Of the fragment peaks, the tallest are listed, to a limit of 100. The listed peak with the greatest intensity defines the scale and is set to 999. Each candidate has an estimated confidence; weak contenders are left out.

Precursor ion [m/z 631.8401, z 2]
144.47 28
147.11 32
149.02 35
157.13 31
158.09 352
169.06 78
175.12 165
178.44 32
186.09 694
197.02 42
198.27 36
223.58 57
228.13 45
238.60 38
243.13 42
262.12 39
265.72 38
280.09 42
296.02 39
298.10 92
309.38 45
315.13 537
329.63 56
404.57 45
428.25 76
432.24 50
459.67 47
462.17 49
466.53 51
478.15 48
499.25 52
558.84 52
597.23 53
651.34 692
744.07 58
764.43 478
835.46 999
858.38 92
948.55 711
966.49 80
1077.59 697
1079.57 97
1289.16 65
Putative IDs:
  NAELALFELSR [99%]
Molecular formula: C56H91N15O18
From protein: Tetratricopeptide repeat domain 13 (Ttc13, A0A1L1SSC7)
Precursor neutral mass: 1261.666 Da
Stretches of unproven order: N1-A2, F7-S10
Peaks accounted for: a2 at 158.09, b2-NH3 at 169.06, y1 at 175.12, b2 at 186.09, internal-EL at 243.13, b3-NH3 at 298.10, b3 at 315.13, b5 at 499.25, y5 at 651.34, y6 at 764.43, y7 at 835.46, y8 at 948.55, y9 at 1077.59

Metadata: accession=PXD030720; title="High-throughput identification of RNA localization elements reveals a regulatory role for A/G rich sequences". The biological source of the sample is Mus musculus. Conditions of this sample: material: RNA pull-down eluate from differentiated neuronal cell lysate; extract: desthiobiotinylated RNA affinity purification. Digestion: trypsin. The data come from Q Exactive HF. Charge deconvolution was applied to those fragments whose charge was readable.